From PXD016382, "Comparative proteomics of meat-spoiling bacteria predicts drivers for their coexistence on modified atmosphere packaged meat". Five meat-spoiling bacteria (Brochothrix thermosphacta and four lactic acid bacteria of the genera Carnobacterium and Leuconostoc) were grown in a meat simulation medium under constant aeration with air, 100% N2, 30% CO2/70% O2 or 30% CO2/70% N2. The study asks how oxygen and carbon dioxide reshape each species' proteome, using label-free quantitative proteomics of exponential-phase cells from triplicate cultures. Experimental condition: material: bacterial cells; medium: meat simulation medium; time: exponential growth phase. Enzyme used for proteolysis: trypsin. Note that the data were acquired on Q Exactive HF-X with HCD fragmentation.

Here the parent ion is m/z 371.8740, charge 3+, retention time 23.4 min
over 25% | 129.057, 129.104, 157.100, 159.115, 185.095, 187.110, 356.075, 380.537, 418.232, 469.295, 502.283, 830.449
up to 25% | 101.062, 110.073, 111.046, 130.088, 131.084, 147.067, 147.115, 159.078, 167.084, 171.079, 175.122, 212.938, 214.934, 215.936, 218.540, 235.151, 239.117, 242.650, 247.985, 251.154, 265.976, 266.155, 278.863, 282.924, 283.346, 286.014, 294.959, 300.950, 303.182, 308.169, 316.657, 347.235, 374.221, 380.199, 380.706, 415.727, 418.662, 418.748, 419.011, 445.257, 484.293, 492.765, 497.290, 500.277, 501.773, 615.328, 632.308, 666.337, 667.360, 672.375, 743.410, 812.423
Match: PSVSASTHTVK - 0.99
Share of listed intensity explained: 27% | Backbone bonds with an ion: 7 of 10 | Measured neutral mass: 1112.600 Da
Labelled peaks:
y1 147.115
y3 347.235
y4 484.293
y4++ 242.650
y6 672.375
y7 743.410
y8 830.449
y8++ 415.727
b2 185.095
y1-H2O 129.104
y1-NH3 130.088
b2-H2O 167.084
b3-H2O 266.155
a2 157.100
imm(H) 110.073